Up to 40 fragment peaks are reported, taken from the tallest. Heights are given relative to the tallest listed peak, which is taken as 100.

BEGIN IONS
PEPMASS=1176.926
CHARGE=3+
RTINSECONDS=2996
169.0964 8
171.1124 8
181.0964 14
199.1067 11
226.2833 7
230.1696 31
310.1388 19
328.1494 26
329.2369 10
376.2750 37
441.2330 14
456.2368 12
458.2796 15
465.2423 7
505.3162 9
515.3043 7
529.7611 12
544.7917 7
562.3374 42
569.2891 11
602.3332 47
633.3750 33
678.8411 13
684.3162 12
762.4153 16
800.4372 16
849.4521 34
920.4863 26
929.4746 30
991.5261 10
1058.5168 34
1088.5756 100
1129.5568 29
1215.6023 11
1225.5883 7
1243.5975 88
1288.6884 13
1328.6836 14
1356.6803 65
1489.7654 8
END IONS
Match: [+229.1629]-VEGSPTEEANLPTELQDNSLSPAASEAGEK[+229.1629] (prob. 99%)
Explained intensity: 94%
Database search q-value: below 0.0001
Protein: Lipopolysaccharide-responsive and beige-like anchor protein (LRBA, P50851)
Taxon: Homo sapiens
Peak identities:
169.0964,int PA
171.1124,int PT-CO
181.0964,int PT-H2O
199.1067,int PT
230.1696,whole tag
310.1388,int PTE-H2O
328.1494,int PTE
329.2369,b1
376.2750,y1
441.2330,int LPTE
458.2796,b2
505.3162,y2
515.3043,b3
544.7917,y9^2
562.3374,y3
569.2891,int PTELQ
602.3332,b4
633.3750,y4
684.3162,int PTELQD
762.4153,y5
800.4372,b6
849.4521,y6
920.4863,y7
929.4746,b7
991.5261,y8
1058.5168,b8
1088.5756,y9
1129.5568,b9
1215.6023,a10
1225.5883,b10-H2O
1243.5975,b10
1288.6884,y11
1328.6836,a11
1356.6803,b11
1489.7654,y13

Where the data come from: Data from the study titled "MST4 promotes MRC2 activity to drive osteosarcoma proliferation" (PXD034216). The sample comes from Homo sapiens. Sample conditions: strain: SaOS-2; material: osteosarcoma cells; tmt mix: MST4 overexpression and empty vector control, three replicates each. Enzyme used for proteolysis: trypsin. Spectra were acquired by HCD fragmentation; the instrument was Orbitrap Fusion.